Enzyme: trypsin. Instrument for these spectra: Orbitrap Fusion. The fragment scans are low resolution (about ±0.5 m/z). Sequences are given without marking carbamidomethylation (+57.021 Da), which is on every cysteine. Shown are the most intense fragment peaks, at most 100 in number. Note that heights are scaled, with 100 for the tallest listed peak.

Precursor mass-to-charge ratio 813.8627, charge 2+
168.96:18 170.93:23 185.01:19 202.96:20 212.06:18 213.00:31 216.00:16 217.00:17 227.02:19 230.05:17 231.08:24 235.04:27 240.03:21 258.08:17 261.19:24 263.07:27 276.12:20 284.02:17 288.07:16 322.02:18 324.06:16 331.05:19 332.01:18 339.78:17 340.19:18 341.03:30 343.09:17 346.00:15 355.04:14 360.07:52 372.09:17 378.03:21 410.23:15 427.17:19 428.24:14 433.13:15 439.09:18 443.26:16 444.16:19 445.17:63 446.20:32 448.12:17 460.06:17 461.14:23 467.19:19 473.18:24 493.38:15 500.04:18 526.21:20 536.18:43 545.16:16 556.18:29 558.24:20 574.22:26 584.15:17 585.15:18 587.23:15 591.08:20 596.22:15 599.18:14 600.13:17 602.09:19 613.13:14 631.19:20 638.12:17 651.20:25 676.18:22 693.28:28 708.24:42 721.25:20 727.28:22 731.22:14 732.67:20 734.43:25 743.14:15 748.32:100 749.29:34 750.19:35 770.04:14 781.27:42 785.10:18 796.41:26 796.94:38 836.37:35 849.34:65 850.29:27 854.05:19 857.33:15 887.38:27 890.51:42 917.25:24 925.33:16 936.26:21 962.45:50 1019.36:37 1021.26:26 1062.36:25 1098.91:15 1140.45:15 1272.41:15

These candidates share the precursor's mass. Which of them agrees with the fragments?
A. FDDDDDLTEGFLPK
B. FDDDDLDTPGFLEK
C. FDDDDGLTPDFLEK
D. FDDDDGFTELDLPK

Option: C; peptide: FDDDDGLTPDFLEK.

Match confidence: 0.99
Fragment matches: 235.04 a2 | 258.08 y2-H2O | 263.07 b2 | 276.12 y2 | 360.07 b3-H2O | 378.03 b3 | 536.18 y4 | 651.20 y5 | 748.32 y6 | 749.29 y6 iso1 | 849.34 y7 | 850.29 y7 iso1 | 962.45 y8 | 1019.36 y9